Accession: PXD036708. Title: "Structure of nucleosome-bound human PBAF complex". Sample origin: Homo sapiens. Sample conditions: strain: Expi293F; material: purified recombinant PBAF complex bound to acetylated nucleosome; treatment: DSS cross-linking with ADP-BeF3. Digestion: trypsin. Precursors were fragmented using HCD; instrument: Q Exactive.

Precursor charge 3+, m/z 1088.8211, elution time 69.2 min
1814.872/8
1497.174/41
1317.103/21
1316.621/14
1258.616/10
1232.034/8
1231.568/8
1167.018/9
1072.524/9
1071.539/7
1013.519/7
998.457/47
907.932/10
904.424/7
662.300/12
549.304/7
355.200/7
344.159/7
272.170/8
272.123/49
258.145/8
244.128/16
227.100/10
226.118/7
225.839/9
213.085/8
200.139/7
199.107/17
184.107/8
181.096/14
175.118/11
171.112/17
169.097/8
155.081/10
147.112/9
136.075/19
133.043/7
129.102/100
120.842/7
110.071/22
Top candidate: [Carbamidomethyl]-VDPTYGLESSC[Carbamidomethyl]IAGTGPDEPEKLEGAEEEK
Estimated confidence: 0.35
Measured neutral mass: 3263.441 Da
Fragment annotation:
a1	129.102
imm C(cam)	133.043
imm Y	136.075
y1	147.112
int GP	155.081
int GL	171.112
int PT-18	181.096
int PT	199.107
int DP	213.085
int EP	227.100
a2	244.128
y2-18	258.145
b2	272.123
y6	662.300
y8	904.424
y17^2	907.932
y28^3	998.457
y22^2	1167.018
y23^2	1231.568
y11	1258.616
y25^2	1316.621
y28^2	1497.174